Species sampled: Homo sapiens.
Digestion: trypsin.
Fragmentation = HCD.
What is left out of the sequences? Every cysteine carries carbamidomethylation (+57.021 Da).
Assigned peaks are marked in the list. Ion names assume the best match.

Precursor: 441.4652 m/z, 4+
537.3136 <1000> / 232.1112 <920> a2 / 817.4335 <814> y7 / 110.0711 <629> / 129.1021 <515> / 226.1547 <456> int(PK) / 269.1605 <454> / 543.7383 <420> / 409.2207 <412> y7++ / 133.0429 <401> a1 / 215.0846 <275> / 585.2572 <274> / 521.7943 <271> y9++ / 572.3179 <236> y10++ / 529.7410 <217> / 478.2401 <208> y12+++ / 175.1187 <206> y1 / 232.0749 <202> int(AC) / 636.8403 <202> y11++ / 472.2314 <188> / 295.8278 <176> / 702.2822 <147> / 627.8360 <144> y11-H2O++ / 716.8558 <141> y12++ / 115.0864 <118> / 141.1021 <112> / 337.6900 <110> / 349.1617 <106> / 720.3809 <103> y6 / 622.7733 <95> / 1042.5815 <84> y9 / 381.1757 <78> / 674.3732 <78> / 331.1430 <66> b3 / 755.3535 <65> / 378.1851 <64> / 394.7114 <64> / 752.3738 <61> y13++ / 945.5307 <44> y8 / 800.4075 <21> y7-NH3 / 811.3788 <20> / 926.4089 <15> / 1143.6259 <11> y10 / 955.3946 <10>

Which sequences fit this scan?
CVACETPKPGTCVKR (confident)

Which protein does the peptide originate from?
Nuclear pore complex protein Nup153 (NUP153, P49790), residues 742 to 756.

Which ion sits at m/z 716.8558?
m/z 716.8558: y12++, the last 12 residues (CETPKPGTCVKR), charge 2+.